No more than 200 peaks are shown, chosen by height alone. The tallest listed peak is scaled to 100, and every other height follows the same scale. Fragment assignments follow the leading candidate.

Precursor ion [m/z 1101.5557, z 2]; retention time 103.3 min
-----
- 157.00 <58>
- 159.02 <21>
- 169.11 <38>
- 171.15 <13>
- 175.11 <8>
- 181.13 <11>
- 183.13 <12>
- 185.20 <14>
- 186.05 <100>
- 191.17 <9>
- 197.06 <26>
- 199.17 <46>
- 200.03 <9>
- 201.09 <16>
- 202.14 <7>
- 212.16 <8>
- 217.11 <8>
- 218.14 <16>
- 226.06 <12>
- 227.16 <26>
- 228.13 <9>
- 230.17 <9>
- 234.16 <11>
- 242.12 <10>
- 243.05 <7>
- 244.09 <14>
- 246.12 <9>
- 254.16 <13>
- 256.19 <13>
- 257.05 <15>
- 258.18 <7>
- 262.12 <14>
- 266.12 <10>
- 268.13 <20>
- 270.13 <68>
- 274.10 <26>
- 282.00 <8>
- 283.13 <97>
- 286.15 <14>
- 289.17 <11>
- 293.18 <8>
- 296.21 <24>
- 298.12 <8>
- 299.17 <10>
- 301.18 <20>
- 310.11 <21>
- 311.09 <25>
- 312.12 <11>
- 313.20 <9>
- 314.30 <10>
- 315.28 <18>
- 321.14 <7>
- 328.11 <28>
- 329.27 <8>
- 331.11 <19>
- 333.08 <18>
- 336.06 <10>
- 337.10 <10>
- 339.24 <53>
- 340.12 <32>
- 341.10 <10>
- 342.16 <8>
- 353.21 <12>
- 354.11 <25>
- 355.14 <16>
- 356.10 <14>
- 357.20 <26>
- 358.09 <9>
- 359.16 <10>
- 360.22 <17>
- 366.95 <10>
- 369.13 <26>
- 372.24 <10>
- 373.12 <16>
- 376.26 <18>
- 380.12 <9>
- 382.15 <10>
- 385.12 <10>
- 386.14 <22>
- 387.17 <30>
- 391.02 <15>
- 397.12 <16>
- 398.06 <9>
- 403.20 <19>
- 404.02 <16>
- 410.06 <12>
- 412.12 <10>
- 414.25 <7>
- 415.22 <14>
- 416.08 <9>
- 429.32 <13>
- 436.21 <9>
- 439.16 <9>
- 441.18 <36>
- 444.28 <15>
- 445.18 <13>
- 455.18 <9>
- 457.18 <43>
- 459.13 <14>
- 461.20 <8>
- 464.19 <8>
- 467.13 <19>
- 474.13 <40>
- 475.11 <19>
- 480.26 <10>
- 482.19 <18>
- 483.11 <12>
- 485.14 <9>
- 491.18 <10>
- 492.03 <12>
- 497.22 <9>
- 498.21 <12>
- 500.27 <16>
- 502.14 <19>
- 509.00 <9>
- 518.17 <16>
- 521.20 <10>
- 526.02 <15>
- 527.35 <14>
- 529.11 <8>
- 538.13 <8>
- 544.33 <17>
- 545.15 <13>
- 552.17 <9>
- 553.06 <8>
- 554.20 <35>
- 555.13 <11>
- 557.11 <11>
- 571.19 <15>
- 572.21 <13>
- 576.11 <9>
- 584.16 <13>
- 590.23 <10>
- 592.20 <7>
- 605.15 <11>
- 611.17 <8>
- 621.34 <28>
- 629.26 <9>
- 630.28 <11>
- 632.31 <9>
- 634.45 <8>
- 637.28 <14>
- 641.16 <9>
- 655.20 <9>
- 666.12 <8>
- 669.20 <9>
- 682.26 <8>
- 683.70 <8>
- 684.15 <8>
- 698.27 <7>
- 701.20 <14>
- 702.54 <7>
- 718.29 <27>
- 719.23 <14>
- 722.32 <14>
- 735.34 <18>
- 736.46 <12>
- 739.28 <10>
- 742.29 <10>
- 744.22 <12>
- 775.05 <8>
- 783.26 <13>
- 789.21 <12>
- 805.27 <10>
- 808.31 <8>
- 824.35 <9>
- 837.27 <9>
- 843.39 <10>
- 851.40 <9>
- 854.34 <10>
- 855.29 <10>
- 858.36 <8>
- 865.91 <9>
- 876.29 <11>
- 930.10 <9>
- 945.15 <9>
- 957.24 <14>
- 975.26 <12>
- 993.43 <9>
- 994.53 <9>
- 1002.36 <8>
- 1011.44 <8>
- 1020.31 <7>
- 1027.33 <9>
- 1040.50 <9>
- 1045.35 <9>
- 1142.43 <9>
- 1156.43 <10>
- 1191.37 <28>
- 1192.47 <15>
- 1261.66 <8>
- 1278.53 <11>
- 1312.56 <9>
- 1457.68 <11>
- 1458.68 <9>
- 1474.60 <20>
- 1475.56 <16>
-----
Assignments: 218.14 y2, 289.17 y3, 403.20 y4, 474.13 y5, 621.34 y6, 735.34 y7, 993.43 y9, 1191.37 y11, 1278.53 y12, 1474.60 y14, 157.00 b1, 270.13 b2, 357.20 b3, 1011.44 b10, 457.18 y5-NH3, 1261.66 y12-NH3, 339.24 b3-H2O, 808.31 b8-NH3, 242.12 a2, 358.09 b3 13C, 1192.47 y11 13C, 1475.56 y14 13C
Putative peptide: [+43.0058]-LISADGKPVSPTEENFANAAK
Probability: 0.90
Competing matches: -
Elemental formula: C95H152N26O34
Error: +0.2 ppm
Intensity explained: 18%
Cleavages seen: 13 of 20
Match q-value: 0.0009
Protein's organism: Escherichia coli
Observed mass: 2201.097 Da
Residues the ladder does not order: A4-K7, P8-V9, P11-T12, A20-K21

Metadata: Origin (species): Escherichia coli. Sample conditions: material: cells. Digested with trypsin. Which instrument? Orbitrap Fusion Lumos. Fragments were measured at unit resolution, so match them within 0.5 m/z.